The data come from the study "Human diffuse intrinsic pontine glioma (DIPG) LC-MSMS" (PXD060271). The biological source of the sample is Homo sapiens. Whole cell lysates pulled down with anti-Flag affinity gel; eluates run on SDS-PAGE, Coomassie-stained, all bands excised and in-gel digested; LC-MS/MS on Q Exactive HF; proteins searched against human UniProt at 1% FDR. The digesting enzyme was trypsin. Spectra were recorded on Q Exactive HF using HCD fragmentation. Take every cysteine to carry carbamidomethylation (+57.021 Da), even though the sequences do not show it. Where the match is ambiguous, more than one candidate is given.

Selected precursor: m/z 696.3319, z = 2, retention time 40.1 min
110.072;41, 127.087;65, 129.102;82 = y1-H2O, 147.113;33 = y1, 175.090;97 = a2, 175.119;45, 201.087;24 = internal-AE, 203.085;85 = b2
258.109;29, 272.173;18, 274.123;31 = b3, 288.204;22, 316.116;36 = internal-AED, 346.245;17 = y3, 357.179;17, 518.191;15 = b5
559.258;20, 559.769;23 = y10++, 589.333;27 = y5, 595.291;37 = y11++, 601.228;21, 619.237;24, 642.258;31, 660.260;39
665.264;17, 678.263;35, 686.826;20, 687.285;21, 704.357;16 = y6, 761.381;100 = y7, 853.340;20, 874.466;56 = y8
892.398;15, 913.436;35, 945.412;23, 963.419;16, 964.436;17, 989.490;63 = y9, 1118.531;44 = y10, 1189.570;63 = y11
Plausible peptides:
#1 AMAEDLGDQDKAK, probability 0.99
Modifications: none; Calculated monoisotopic mass: 1390.6398 Da; Cleavages seen: 9 of 12; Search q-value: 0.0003; Protein: RNA polymerase-associated protein RTF1 homolog (RTF1, Q92541); Protein's organism: Homo sapiens; Neutral mass: 1390.649 Da